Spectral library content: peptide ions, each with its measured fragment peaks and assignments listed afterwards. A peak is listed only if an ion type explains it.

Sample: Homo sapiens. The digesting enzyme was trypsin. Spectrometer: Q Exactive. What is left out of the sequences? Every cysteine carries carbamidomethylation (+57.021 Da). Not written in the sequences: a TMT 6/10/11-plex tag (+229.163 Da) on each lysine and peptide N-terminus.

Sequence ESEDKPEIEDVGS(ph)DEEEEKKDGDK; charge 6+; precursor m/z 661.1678
* 230.170;100 (intact tag)
* 524.289;56 (b5++)
* 376.275;52 (y1)
* 637.336;46 (b7++)
* 690.313;42 (b4)
* 548.323;33 (y3)
* 815.913;29 (b10++)
* 227.102;18 (internal-PE)
* 199.108;11 (internal-PE-CO)
* 663.352;10 (y4)
* 575.286;9 (b3)
* 359.213;7 (b1)
* 693.878;6 (b8++)
* 758.401;6 (b9++)
* 446.245;5 (b2)
* 418.250;5 (a2)
* 331.217;5 (a1)
* 245.076;4 (internal-ED)
* 632.017;4 (y10+++)
* 227.066;4 (internal-ED-H2O)
How sure: secure, 99%

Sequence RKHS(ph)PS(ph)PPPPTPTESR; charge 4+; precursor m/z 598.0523
* 589.293;100 (y5)
* 230.170;86 (intact tag)
* 475.309;72 (b4-H3PO4++)
* 787.390;57 (y7)
* 262.150;56 (y2)
* 175.119;49 (y1)
* 884.449;33 (y8)
* 110.071;30 (imm. H)
* 492.241;29 (y4)
* 112.086;23 (imm. R-NH3)
* 440.797;23 (b3++)
* 607.333;22 (b6-H3PO4++)
* 769.385;22 (y7-H2O)
* 442.727;21 (y8++)
* 245.124;15 (y2-NH3)
* 295.151;14 (y5++)
How sure: secure, 99%

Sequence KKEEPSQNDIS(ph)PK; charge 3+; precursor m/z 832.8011
* 473.328;100 (y2)
* 230.170;98 (intact tag)
* 800.475;73 (p-H3PO4+++ isotope)
* 872.494;49 (b9++)
* 601.889;36 (b4++)
* 800.141;33 (p-H3PO4+++)
* 655.433;24 (y4-H3PO4)
* 376.275;23 (y1)
* 537.368;20 (b3++)
* 964.049;19 (b11-H3PO4++ isotope)
* 863.988;14 (b9-NH3++)
* 542.349;13 (y3-H3PO4)
* 1202.770;13 (b4)
* 963.546;13 (b11-H3PO4++)
* 814.982;13 (b8++)
* 587.429;11 (b1)
* 1197.646;10 (y9-H3PO4 isotope)
* 1196.643;8 (y9-H3PO4)
* 884.502;8 (y6-H3PO4)
* 693.931;7 (b6++)
* 758.462;7 (b7++ isotope)
* 757.962;7 (b7++)
* 770.461;6 (y5-H3PO4)
* 863.488;6 (b9-H2O++)
* 1073.724;6 (b3)
* 472.848;5 (b2++)
* 559.432;5 (a1)
How sure: secure, 99%

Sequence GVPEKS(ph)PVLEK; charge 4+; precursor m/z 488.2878
* 386.259;100 (b2)
* 230.170;47 (intact tag)
* 505.318;46 (y2)
* 376.275;35 (y1)
* 618.402;34 (y3)
* 358.264;34 (a2)
* 287.191;22 (b1)
* 519.820;17 (b6-H3PO4++)
* 568.347;10 (b7-H3PO4++)
* 612.354;9 (b4)
* 617.880;5 (b8-H3PO4++)
* 584.361;5 (a4)
* 485.309;5 (b5++)
* 215.139;4 (internal-LE-CO)
* 259.196;4 (a1)
* 227.102;3 (internal-PE)
* 199.107;3 (internal-PE-CO)
* 243.133;2 (internal-LE)
* 717.471;2 (y4)
* 244.157;1 (y2-H2O++)
How sure: secure, 99%

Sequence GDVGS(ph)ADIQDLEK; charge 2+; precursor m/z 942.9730
* 230.170;100 (intact tag)
* 402.218;62 (b2)
* 376.275;57 (y1)
* 813.391;47 (b7-H3PO4)
* 618.402;39 (y3)
* 1169.563;20 (b10-H3PO4)
* 893.980;20 (p-H3PO4++)
* 974.572;19 (y6)
* 505.318;18 (y2)
* 627.329;14 (b5-H3PO4)
* 501.286;12 (b3)
* 733.428;10 (y4)
* 473.292;9 (a3)
* 558.308;9 (b4)
* 287.191;8 (b1)
* 861.488;7 (y5)
* 1054.538;6 (b9-H3PO4)
* 844.465;5 (y5-NH3)
* 926.479;5 (b8-H3PO4)
* 1411.689;5 (b12-H3PO4)
* 201.123;5 (internal-DI-CO)
* 1286.673;5 (y10-H3PO4)
* 487.307;4 (y2-H2O)
* 1282.635;4 (b11-H3PO4)
* 698.365;4 (b6-H3PO4)
* 229.118;4 (internal-DI)
* 1385.747;4 (y11-H3PO4)
How sure: secure, 99%

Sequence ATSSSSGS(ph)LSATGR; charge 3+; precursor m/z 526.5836
* 491.257;100 (y5)
* 576.319;46 (b4)
* 489.287;41 (b3)
* 404.225;35 (y4)
* 402.255;33 (b2)
* 558.308;30 (b4-H2O)
* 663.350;28 (b5)
* 301.207;28 (b1)
* 645.340;26 (b5-H2O)
* 175.119;25 (y1)
* 230.170;25 (intact tag)
* 730.383;23 (y8-H3PO4)
* 876.424;23 (b8-H3PO4)
* 471.276;20 (b3-H2O)
* 158.092;19 (y1-NH3)
* 333.188;19 (y3)
* 548.324;19 (a4)
* 635.355;17 (a5)
* 215.114;14 (y2-NH3)
* 817.415;14 (y9-H3PO4)
* 316.161;13 (y3-NH3)
* 750.382;12 (b6)
* 461.291;12 (a3)
* 604.341;11 (y6)
* 273.212;11 (a1)
* 232.140;10 (y2)
* 722.387;10 (a6)
* 384.244;8 (b2-H2O)
* 473.245;8 (y5-H2O)
* 159.076;8 (internal-SA)
* 732.371;7 (b6-H2O)
* 673.361;7 (y7-H3PO4)
* 112.087;7 (imm. R-NH3)
* 374.260;6 (a2)
* 337.184;5 (y7-H3PO4++)
* 807.403;5 (b7)
* 474.227;4 (y5-NH3)
* 904.446;4 (y10-H3PO4)
* 173.092;4 (internal-AT)
How sure: secure, 99%